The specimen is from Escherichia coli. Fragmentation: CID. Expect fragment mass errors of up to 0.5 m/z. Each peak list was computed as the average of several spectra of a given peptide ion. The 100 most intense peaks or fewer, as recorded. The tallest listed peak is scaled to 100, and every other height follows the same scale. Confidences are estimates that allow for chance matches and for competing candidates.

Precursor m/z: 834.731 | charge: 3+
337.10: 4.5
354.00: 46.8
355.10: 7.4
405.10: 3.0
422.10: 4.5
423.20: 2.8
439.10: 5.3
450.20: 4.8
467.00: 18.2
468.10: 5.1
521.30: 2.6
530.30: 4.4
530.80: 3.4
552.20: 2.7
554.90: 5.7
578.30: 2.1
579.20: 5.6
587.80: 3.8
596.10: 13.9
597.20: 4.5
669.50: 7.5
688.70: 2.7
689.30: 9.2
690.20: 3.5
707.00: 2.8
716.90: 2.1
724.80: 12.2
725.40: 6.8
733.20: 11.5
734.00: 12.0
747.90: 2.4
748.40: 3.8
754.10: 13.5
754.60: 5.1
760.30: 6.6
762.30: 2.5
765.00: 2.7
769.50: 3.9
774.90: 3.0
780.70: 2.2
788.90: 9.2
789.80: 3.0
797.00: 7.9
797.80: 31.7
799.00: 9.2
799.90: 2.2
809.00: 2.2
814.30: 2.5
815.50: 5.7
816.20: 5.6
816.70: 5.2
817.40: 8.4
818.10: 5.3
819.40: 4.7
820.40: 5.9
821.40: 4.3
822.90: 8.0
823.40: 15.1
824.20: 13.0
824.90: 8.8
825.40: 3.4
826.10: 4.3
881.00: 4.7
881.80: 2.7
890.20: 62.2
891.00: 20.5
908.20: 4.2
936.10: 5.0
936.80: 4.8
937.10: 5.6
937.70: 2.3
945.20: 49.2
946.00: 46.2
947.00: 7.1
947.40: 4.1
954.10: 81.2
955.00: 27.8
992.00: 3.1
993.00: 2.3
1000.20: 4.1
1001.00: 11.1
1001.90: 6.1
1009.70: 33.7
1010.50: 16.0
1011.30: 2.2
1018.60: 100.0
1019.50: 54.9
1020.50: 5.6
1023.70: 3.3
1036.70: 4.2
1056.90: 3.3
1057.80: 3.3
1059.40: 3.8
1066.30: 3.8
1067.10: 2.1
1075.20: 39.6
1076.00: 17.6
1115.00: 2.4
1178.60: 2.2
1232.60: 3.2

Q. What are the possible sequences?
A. Q[Gln->pyro-Glu]NQLEQLAEQYDELKHEFEK
Confidence in the match: almost certain

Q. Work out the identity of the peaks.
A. 1018.60: y16 2+, 954.10: y15 2+, 890.20: y14 2+, 354.00: b3, 1075.20: y17 2+, 797.80: y12 2+ or y19 3+, 467.00: b4, 596.10: b5, 724.80: y11-NH3 2+ or y11-H2O 2+, 733.20: y11 2+, 689.30: y5, 788.90: y12-H2O 2+, 817.40: y6, 355.10: b3 M+1, 468.10: b4 M+1, 597.20: b5 M+1, 908.20: b8, 1059.40: y8, 690.20: y5 M+1, 552.20: y4